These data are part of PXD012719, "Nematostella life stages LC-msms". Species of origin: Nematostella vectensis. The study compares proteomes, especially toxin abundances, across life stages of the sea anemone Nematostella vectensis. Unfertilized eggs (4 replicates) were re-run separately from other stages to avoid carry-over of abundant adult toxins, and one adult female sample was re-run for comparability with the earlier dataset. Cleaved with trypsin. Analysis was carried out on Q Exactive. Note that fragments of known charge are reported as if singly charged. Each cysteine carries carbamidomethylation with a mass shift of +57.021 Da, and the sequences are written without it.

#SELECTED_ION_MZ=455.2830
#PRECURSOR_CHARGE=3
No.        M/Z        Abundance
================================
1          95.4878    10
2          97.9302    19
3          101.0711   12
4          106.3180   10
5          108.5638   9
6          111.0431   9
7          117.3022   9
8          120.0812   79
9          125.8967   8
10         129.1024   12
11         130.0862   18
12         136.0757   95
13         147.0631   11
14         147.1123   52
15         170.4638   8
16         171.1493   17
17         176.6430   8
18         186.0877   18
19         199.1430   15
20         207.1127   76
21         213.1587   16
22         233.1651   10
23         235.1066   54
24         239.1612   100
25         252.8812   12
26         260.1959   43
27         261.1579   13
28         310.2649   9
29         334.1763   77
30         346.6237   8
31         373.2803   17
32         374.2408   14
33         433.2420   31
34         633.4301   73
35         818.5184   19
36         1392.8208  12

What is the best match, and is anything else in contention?
1. AYVVLGQFLLLK (confident, 99%)

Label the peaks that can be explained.
147.1123 (y1+); 260.1959 (y2+); 373.2803 (y3+); 633.4301 (y5+); 818.5184 (y7+); 235.1066 (b2+); 334.1763 (b3+); 433.2420 (b4+); 129.1024 (y1-H2O+); 130.0862 (y1-NH3+); 207.1127 (a2+); 171.1493 (int VV-CO); 186.0877 (int GQ); 199.1430 (int VV); 213.1587 (int VL); 233.1651 (int FL-CO); 261.1579 (int FL); 374.2408 (int FLL); 101.0711 (imm. Q); 120.0812 (imm. F); 136.0757 (imm. Y)